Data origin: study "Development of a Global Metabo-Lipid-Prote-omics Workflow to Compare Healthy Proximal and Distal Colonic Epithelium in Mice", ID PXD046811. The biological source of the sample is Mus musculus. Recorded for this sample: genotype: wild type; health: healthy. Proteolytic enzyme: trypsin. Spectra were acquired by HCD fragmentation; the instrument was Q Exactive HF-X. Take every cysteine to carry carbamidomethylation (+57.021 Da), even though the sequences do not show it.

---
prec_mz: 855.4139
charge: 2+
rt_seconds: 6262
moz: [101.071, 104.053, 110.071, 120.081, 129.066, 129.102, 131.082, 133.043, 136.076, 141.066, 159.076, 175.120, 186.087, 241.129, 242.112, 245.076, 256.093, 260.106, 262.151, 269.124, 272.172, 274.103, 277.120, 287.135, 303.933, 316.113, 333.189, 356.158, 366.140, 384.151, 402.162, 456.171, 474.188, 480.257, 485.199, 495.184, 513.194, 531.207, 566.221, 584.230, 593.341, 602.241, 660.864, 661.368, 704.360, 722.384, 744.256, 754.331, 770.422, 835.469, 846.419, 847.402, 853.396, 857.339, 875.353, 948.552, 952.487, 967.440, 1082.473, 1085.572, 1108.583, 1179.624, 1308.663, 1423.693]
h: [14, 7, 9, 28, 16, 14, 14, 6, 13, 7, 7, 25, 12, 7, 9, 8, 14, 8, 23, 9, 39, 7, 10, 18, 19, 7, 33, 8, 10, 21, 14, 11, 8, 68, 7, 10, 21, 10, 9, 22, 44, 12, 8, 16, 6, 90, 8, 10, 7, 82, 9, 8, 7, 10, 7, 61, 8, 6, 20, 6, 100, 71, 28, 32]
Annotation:
101.071: a2
120.081: Imm-F
129.066: b2
131.082: internal GT-CO
133.043: Imm-C(cam)
141.066: internal GT-H2O
159.076: internal GT
175.120: y1
186.087: b3
245.076: internal DE
256.093: internal GTD-H2O
262.151: y2
269.124: b4-H2O
274.103: internal GTD
287.135: b4
316.113: internal DEA
333.189: y3
384.151: b5-H2O
402.162: b5
480.257: y4
513.194: b6-H2O
531.207: b6
584.230: b7-H2O
593.341: y5
602.241: b7
722.384: y6
744.256: b8-H2O
835.469: y7
857.339: b9-H2O
875.353: b9
948.552: y8
1108.583: y9
1179.624: y10
1308.663: y11
1423.693: y12
Plausible peptides: {"GAGTDEACLIEIFASR": "99%"}
Mods: only the fixed ones
Elemental formula: C72H116N20O26S
Error: +2.5 ppm
Protein: Annexin A11 (Anxa11, P97384)
Location: 285-300
Taxon: Mus musculus
Neutral mass: 1708.813 Da